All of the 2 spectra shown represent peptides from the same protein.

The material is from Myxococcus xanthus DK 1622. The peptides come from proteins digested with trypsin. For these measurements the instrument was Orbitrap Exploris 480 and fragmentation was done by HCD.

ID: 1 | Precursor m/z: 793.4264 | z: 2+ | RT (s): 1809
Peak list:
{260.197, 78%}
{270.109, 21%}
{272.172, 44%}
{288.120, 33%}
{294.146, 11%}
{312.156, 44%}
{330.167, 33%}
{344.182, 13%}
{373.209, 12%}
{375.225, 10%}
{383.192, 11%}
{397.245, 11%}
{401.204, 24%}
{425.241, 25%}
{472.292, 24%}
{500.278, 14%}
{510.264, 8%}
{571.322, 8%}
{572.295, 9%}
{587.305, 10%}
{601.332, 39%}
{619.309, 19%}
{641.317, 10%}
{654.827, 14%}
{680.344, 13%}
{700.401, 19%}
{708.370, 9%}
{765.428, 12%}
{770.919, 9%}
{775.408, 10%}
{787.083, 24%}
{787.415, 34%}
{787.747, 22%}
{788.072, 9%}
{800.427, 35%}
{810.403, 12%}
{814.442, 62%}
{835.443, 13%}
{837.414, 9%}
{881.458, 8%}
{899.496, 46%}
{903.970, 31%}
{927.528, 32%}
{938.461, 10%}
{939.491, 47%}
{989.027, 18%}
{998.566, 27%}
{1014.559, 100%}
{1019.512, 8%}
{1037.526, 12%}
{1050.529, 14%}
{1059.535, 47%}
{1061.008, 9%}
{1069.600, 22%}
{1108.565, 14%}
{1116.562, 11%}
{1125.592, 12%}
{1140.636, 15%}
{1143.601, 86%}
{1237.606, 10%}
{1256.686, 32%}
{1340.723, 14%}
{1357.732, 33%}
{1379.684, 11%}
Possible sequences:
#1 EVTLESLNVESLPR (confident)
Matched peaks:
y2 272.172
b3-H2O 312.156
b3 330.167
int(TLE) 344.182
b4-H2O 425.241
y4 472.292
b5 572.295
y5 601.332
b6-H2O 641.317
y6 700.401
y7 814.442
y8 927.528
y9 1014.559
y10-H2O 1125.592
y10 1143.601
y11 1256.686
y12 1357.732

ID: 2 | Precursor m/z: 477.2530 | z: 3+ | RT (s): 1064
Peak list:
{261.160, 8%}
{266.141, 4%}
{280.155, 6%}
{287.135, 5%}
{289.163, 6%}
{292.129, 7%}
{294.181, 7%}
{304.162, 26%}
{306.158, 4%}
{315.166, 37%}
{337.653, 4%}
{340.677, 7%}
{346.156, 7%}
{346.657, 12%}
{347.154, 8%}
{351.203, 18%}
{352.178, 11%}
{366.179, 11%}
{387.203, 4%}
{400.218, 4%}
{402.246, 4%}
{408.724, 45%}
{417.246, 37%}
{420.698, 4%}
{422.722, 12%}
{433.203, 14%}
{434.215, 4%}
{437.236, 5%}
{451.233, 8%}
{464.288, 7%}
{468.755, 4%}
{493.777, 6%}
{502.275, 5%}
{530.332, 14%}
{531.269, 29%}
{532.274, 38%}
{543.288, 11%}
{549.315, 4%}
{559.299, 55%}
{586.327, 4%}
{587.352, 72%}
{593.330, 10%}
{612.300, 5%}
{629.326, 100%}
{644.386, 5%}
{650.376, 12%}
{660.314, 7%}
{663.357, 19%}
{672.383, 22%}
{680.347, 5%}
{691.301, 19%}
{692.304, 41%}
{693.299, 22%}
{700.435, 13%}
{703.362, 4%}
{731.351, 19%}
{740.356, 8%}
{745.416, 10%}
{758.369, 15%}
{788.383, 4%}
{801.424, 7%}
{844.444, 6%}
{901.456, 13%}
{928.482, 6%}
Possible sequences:
#1 HAPPVGLEPVEER (confident)
Matched peaks:
b6++ 280.155
y2-NH3 287.135
int(PPV) 294.181
y2 304.162
b3 306.158
y5++ 315.166
int(PPVG) 351.203
y3 433.203
int(PPVGL) 464.288
b5 502.275
y4 532.274
b6 559.299
int(PPVGLE) 593.330
y5-NH3 612.300
y5 629.326
a7 644.386
b7 672.383
y6-H2O 740.356
y6 758.369
b8 801.424
y8 928.482
Further peaks fit a co-eluting peptide: YQNFIGGR, charge 2, m/z 477.74; its peaks: y3 289.163, b2 292.129, y4 402.246, y5 549.315, y6 663.357

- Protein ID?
  Methyltransferase type 12 domain-containing protein (MXAN_4620, Q1D3I5).

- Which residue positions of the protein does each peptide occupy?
  HAPPVGLEPVEER (156-168), EVTLESLNVESLPR (294-307).

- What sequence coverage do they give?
  Sequence coverage is 4% (27 of 724 residues).